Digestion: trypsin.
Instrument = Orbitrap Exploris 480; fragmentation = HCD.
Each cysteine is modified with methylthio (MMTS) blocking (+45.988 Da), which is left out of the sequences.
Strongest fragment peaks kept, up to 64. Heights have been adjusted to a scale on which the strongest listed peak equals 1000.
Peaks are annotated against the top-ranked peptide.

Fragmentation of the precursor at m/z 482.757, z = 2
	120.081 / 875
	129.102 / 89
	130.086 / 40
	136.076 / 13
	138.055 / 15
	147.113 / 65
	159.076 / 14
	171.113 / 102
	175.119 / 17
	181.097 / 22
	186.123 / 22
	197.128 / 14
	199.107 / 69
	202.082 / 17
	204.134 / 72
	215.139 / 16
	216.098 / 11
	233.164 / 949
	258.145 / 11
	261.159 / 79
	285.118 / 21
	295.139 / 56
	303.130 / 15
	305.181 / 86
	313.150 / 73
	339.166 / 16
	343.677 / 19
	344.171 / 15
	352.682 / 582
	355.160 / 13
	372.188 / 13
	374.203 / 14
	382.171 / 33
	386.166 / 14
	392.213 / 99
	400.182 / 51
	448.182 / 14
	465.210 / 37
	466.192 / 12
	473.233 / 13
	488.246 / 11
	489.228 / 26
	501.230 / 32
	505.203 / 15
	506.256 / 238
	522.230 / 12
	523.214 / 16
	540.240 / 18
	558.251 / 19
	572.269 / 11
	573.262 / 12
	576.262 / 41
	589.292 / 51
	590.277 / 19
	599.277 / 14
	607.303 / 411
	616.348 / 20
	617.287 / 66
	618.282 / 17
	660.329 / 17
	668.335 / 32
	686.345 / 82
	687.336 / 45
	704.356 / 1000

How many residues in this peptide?
A total of 9 residues.

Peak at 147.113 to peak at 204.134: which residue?
The two peaks differ by 57.021; this matches glycine (G), residue mass 57.021.

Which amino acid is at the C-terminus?
Lysine [K].

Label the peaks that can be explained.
{"y(1)": 147.113, "y(2)": 204.134, "y(3)": 305.181, "y(4)": 392.213, "y(5)": 506.256, "y(6)": 607.303, "y(7)": 704.356, "y(7)^2": 352.682, "b(2)": 261.159, "b(6)": 660.329, "y(1)-H2O": 129.102, "y(1)-NH3": 130.086, "y(2)-H2O": 186.123, "y(4)-H2O": 374.203, "y(5)-H2O": 488.246, "y(5)-NH3": 489.228, "y(6)-H2O": 589.292, "y(6)-NH3": 590.277, "y(7)-H2O": 686.345, "y(7)-NH3": 687.336, "y(7)-H2O^2": 343.677, "y(7)-NH3^2": 344.171, "a(2)": 233.164, "TG internal": 159.076, "PT-CO internal": 171.113, "PT-H2O internal": 181.097, "PT internal": 199.107, "NS internal": 202.082, "TN internal": 216.098, "TNS-H2O internal": 285.118, "PTN-H2O internal": 295.139, "TNS internal": 303.130, "PTN internal": 313.150, "PTNS internal": 400.182, "PTNST internal": 501.230, "PTNSTG internal": 558.251, "imm(F)": 120.081}

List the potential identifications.
FIPTNSTGK 0.99

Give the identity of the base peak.
The m/z 704.356 peak is y(7), meaning the last 7 residues (PTNSTGK), charge 1+.

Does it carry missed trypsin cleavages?
There are none.